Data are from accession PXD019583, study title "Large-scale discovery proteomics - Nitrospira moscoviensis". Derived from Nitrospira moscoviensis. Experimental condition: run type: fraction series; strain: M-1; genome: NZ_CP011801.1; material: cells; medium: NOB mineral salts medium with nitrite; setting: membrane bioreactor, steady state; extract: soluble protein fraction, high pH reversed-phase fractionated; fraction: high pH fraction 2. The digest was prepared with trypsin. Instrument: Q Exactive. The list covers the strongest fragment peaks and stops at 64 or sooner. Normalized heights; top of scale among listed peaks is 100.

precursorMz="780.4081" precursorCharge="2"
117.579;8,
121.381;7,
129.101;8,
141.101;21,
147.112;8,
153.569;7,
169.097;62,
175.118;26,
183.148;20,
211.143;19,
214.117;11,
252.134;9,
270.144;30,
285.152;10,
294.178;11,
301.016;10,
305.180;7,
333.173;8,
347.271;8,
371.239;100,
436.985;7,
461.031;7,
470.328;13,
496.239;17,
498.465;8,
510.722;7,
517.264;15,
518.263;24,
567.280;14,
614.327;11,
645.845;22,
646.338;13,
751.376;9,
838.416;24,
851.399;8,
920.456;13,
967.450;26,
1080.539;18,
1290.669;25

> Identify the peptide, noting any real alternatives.
1. PATPIIESHAGDPVR 99%

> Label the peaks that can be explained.
141.101: a2
169.097: b2
175.118: y1
183.148: int. PI-CO
211.143: int. PI
252.134: b3-H2O
270.144: b3
371.239: y3
614.327: y6
645.845: y12(2+)
751.376: y7
838.416: y8
967.450: y9
1080.539: y10
1290.669: y12

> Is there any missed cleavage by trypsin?
No, none.